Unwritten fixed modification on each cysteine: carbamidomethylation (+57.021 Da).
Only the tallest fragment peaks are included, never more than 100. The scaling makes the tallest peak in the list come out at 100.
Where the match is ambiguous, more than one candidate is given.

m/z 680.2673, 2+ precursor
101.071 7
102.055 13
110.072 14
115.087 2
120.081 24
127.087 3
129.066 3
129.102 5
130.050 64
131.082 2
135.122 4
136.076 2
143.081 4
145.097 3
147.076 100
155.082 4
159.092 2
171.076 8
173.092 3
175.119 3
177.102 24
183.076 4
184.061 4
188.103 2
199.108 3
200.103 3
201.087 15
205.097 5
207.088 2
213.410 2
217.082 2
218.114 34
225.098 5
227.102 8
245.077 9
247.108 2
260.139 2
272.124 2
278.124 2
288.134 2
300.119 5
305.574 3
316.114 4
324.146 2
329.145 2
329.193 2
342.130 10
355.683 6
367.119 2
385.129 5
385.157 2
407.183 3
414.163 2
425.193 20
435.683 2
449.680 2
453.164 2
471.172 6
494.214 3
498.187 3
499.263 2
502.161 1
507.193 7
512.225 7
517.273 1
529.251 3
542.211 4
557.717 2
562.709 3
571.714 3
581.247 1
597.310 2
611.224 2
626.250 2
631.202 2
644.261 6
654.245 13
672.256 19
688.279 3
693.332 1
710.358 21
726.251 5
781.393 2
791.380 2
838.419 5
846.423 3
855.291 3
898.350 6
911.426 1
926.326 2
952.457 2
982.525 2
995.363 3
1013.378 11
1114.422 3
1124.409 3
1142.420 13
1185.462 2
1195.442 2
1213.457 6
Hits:
* TWHSCPEDEAQ, very high
Mods: only the fixed ones
Chemical formula: C56H78N16O22S
Theoretical neutral mass: 1358.5197 Da
Explained intensity: 70%
Source protein: Chromobox protein homolog 3 (Cbx3, P23198)
Measured neutral mass: 1358.520 Da
Annotation:
- 147.076: y1
- 218.114: y2
- 688.279: y6
- 288.134: b2
- 425.193: b3
- 512.225: b4
- 672.256: b5
- 385.157: b6^2
- 898.350: b7
- 449.680: b7^2
- 1013.378: b8
- 507.193: b8^2
- 1142.420: b9
- 571.714: b9^2
- 1213.457: b10
- 129.066: y1-H2O
- 130.050: y1-NH3
- 200.103: y2-H2O
- 201.087: y2-NH3
- 329.145: y3-H2O
- 407.183: b3-H2O
- 494.214: b4-H2O
- 654.245: b5-H2O
- 995.363: b8-H2O
- 498.187: b8-H2O^2
- 1124.409: b9-H2O
- 562.709: b9-H2O^2
- 1195.442: b10-H2O
- 260.139: a2
- 644.261: a5
- 1114.422: a9
- 1185.462: a10
- 199.108: int. PE-CO
- 207.088: int. HS-H2O
- 217.082: int. ED-CO
- 225.098: int. HS
- 227.102: int. PE
- 245.077: int. ED
- 316.114: int. DEA
- 324.146: int. WH
- 342.130: int. PED
- 367.119: int. HSC-H2O
- 385.129: int. HSC
- 471.172: int. PEDE
- 502.161: int. CPED
- 542.211: int. PEDEA
- 101.071: imm Q
- 102.055: imm E
- 110.072: imm H
- 159.092: imm W

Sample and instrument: The sample analysed here came from Mus musculus. The sample: treatment: pulsed SILAC heavy lysine diet. Cleaved with trypsin. The experiment used HCD for fragmentation.